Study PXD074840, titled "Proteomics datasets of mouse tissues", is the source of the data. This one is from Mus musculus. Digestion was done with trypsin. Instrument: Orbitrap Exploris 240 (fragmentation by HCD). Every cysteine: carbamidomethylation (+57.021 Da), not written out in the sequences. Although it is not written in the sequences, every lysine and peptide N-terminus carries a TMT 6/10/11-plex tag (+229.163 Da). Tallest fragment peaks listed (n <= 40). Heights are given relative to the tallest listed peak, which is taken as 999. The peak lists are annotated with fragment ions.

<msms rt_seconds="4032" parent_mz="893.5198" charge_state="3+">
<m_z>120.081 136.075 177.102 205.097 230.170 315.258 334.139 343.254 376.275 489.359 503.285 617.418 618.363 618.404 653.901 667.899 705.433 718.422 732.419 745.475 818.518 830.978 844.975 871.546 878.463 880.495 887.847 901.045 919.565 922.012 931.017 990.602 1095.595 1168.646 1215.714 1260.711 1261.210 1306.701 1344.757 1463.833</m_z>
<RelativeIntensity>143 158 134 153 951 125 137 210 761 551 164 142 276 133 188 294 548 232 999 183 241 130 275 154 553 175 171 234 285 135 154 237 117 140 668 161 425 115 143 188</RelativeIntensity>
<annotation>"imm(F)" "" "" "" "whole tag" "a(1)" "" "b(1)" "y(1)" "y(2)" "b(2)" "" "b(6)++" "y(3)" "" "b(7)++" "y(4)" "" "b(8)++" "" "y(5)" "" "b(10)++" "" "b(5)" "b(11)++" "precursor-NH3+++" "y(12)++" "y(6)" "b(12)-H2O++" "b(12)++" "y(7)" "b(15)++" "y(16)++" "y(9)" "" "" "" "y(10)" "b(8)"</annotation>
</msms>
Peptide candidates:
  LCFLDKVEPQATISEIK	very strong, 99%
Elemental formula: C113[13C]12H207N24[15N]3O34S | Precursor error: +1.6 ppm | Bonds covered: 13 of 16 | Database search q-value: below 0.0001 | Organism: Mus musculus